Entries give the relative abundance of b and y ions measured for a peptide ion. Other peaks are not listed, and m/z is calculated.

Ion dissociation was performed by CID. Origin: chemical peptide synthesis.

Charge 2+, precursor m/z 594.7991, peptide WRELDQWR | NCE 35
175.119 <2> "y_1", 293.161 <1> "b_4++", 343.188 <6> "b_2", 350.674 <1> "b_5++",
359.188 <1> "y_5++", 361.198 <4> "y_2", 414.704 <1> "b_6++", 423.709 <1> "y_6++",
472.230 <8> "b_3", 489.257 <89> "y_3", 501.759 <3> "y_7++", 507.743 <1> "b_7++",
585.314 <7> "b_4", 604.284 <4> "y_4", 700.341 <100> "b_5", 717.368 <7> "y_5",
828.400 <12> "b_6", 846.410 <17> "y_6", 1002.512 <1> "y_7", 1014.479 <8> "b_7"

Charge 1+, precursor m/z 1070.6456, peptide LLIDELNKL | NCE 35
340.259 <11> "b_3", 374.240 <17> "y_3", 455.286 <15> "b_4", 487.324 <20> "y_4",
584.329 <100> "b_5", 616.366 <49> "y_5", 697.413 <65> "b_6", 731.393 <41> "y_6",
811.456 <61> "b_7", 844.477 <34> "y_7", 939.551 <91> "b_8", 957.562 <36> "y_8"

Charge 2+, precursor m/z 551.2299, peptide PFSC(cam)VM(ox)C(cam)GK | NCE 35
204.134 <1> "y_2", 245.128 <20> "b_2", 256.104 <1> "y_4++", 332.160 <7> "b_3",
364.165 <7> "y_3", 385.653 <1> "y_6++", 429.169 <2> "y_7++", 492.191 <3> "b_4",
502.704 <11> "y_8++", 511.200 <14> "y_4", 591.260 <4> "b_5", 610.269 <8> "y_5",
738.295 <3> "b_6", 770.299 <15> "y_6", 857.331 <100> "y_7", 898.326 <2> "b_7",
955.347 <2> "b_8", 1004.400 <14> "y_8"

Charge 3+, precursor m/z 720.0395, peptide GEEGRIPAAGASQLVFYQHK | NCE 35
284.172 <12> "y_2", 288.150 <1> "y_4++", 316.114 <2> "b_3", 321.664 <1> "b_6++",
361.685 <3> "y_5++", 370.190 <1> "b_7++", 373.135 <1> "b_4", 411.219 <7> "y_6++",
412.230 <8> "y_3", 441.227 <3> "b_9++", 467.761 <6> "y_7++", 469.738 <7> "b_10++",
505.257 <41> "b_11++", 529.237 <9> "b_5", 531.790 <6> "y_8++", 548.773 <30> "b_12++",
575.294 <51> "y_4", 575.306 <51> "y_9++", 612.802 <59> "b_13++", 639.336 <10> "y_11++",
642.321 <39> "b_6", 669.344 <89> "b_14++", 674.854 <10> "y_12++", 710.373 <18> "y_13++",
722.362 <2> "y_5", 739.373 <1> "b_7", 758.899 <8> "y_14++", 792.412 <15> "b_16++",
810.410 <17> "b_8", 815.441 <6> "y_15++", 821.430 <100> "y_6", 873.944 <7> "b_17++",
881.448 <21> "b_9", 893.492 <3> "y_16++", 922.002 <2> "y_17++", 934.515 <51> "y_7",
937.973 <6> "b_18++", 938.469 <19> "b_10", 986.524 <9> "y_18++", 1009.506 <28> "b_11",
1051.045 <1> "y_19++", 1062.573 <10> "y_8", 1096.538 <9> "b_12", 1149.605 <14> "y_9",
1220.642 <1> "y_10", 1224.597 <9> "b_13", 1277.664 <2> "y_11", 1337.681 <5> "b_14",
1348.701 <1> "y_12", 1419.738 <1> "y_13", 1436.749 <2> "b_15", 1874.940 <1> "b_18"

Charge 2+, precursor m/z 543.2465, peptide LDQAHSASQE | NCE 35
229.118 <10> "b_2", 276.119 <10> "y_2", 283.140 <1> "b_5++", 329.643 <1> "y_6++",
357.177 <6> "b_3", 362.175 <2> "b_7++", 363.151 <22> "y_3", 365.162 <1> "y_7++",
405.691 <13> "b_8++", 428.214 <6> "b_4", 429.191 <24> "y_8++", 434.188 <6> "y_4",
469.720 <100> "b_9++", 486.704 <5> "y_9++", 521.220 <21> "y_5", 565.273 <21> "b_5",
652.305 <7> "b_6", 658.279 <10> "y_6", 723.342 <58> "b_7", 729.316 <16> "y_7",
810.374 <50> "b_8", 857.375 <18> "y_8", 938.433 <59> "b_9", 972.402 <5> "y_9"

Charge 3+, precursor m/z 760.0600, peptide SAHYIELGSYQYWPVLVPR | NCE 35
230.103 <1> "b_4++", 272.172 <12> "y_2", 292.200 <1> "y_5++", 296.135 <1> "b_3",
340.726 <8> "y_6++", 351.166 <1> "b_6++", 371.240 <16> "y_3", 433.766 <12> "y_7++",
436.219 <1> "b_8++", 459.199 <2> "b_4", 484.324 <9> "y_4", 515.298 <6> "y_8++",
561.267 <5> "b_10++", 572.283 <5> "b_5", 579.327 <4> "y_9++", 583.393 <7> "y_5",
625.296 <9> "b_11++", 660.859 <8> "y_10++", 680.445 <100> "y_6", 701.325 <6> "b_6",
704.375 <8> "y_11++", 706.828 <22> "b_12++", 732.885 <18> "y_12++", 789.427 <3> "y_13++",
799.867 <67> "b_13++", 814.409 <7> "b_7", 848.394 <7> "b_14++", 866.525 <28> "y_7",
871.431 <4> "b_8", 897.928 <5> "b_15++", 910.491 <4> "y_15++", 954.470 <39> "b_16++",
958.463 <5> "b_9", 1004.004 <56> "b_17++", 1029.588 <14> "y_8", 1052.531 <2> "b_18++",
1060.552 <3> "y_17++", 1121.526 <3> "b_10", 1157.647 <2> "y_9", 1249.585 <4> "b_11",
1320.710 <1> "y_10", 1407.742 <1> "y_11", 1412.648 <5> "b_12", 1464.763 <1> "y_12",
1598.727 <3> "b_13"